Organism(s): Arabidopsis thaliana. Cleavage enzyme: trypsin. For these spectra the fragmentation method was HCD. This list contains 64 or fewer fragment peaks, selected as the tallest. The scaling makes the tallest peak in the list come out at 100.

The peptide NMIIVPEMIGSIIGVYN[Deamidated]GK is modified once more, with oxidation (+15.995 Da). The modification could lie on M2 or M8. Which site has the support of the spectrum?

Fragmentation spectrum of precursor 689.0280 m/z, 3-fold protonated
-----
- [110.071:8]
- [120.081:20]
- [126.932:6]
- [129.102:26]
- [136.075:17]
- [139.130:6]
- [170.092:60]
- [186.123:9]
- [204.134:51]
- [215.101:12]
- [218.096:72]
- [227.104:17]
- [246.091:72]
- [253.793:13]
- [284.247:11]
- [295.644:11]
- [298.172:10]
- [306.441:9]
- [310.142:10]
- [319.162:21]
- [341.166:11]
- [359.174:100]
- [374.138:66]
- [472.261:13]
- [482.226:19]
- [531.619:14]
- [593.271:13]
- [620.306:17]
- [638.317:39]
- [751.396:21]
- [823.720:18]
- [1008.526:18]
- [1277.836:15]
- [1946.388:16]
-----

The site is M8, and the peptide is written NMIIVPEM[Oxidation]IGSIIGVYN[Deamidated]GK. A modification at M8 accounts for b2 at 246.091, b3 at 359.174 and b4 at 472.261, whereas one at M2 does not.

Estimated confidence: 99%
Fragment annotation: 129.10 [y1-H2O]; 136.08 [Y immonium]; 186.12 [y2-H2O]; 204.13 [y2]; 218.10 [a2]; 227.10 [internal PE]; 246.09 [b2]; 319.16 [y3]; 341.17 [b3-H2O]; 359.17 [b3]; 374.14 [internal PEM[Oxidation]]; 472.26 [b4]; 482.23 [y4]; 638.32 [y6]; 751.40 [y7]; 1008.53 [y10]